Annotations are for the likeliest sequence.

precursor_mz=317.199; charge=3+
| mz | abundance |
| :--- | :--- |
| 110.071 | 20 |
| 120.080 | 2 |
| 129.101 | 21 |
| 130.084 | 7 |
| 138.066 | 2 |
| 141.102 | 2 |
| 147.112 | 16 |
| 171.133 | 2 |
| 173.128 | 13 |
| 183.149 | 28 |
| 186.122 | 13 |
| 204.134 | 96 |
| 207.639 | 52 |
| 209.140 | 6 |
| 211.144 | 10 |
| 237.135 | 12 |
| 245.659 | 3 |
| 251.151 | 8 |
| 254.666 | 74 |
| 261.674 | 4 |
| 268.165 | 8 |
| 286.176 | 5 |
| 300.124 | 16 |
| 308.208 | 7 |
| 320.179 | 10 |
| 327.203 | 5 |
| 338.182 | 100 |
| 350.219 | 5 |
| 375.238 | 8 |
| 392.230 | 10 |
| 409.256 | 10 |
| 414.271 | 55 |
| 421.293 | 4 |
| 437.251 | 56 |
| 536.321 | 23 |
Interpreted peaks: 110.071 (immonium H); 129.101 (y1-H2O); 130.084 (y1-NH3); 147.112 (y1); 173.128 (a2); 183.149 (int PL-CO); 186.122 (y2-H2O); 204.134 (y2); 207.639 (y4^2); 209.140 (int HV-CO); 211.144 (int PL); 237.135 (int HV); 251.151 (int LH); 268.165 (int PLG); 338.182 (b3); 350.219 (int LHV); 375.238 (y7^2); 409.256 (a4); 414.271 (y4); 437.251 (b4); 536.321 (b5)
Shortlist:
* SLHVVPLGK, probability 50%
* SLHVVPIGK, probability 50%
Mass alone cannot separate the I and L versions.
Neutral mass: 948.575 Da

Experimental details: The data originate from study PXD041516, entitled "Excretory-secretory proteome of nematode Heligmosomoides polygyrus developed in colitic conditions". Taxon: Heligmosomoides polygyrus bakeri. The study compares the excretory-secretory proteins of Heligmosomoides polygyrus bakeri fourth-stage larvae, males and females, that developed in mice with dextran sulphate sodium-induced colitis or in untreated control mice. Larvae were collected six days after infection, cultured by sex, and their secreted proteins identified by LC-MS/MS. Digested with trypsin. Data acquired on LTQ Orbitrap Elite.